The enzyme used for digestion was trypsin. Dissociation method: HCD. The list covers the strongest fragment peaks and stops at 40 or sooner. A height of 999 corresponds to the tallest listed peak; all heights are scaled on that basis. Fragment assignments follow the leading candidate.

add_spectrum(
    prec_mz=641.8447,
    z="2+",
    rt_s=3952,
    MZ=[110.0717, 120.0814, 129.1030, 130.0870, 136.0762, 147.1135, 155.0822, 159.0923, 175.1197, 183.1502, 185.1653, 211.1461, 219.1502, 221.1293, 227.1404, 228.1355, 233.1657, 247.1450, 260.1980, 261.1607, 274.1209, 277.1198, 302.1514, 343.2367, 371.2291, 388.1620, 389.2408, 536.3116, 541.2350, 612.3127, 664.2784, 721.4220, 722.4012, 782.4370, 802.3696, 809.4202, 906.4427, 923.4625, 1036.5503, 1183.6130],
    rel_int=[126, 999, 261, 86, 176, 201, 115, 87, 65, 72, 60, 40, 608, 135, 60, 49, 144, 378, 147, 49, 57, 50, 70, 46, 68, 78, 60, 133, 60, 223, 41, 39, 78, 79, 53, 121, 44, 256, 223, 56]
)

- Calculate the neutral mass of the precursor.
  1281.675 Da, i.e. (m/z − 1.00728) × 2.

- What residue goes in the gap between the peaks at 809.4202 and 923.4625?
  Delta = 114.0423; match: asparagine (N) (residue mass 114.0429).

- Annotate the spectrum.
  147.11: y1 +K
260.20: y2 +L
389.24: y3 +E
536.31: y4 +F
809.42: y6 +SW
923.46: y7 +N
1036.55: y8 +I
1183.61: y9 +F
247.15: b2 +VF
129.10: y1-H2O
130.09: y1-NH3
371.23: y3-H2O
906.44: y7-NH3
219.15: a2
228.14: internal IN
233.17: internal FI-CO
261.16: internal FI
274.12: internal SW
277.12: internal FE
388.16: internal NSW
120.08: imm. F
159.09: imm. W

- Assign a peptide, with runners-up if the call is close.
  VFINSWFELK (confidence 0.99)

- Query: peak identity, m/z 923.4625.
  The peak at m/z 923.4625 is y7: the last 7 residues (NSWFELK), charge 1+.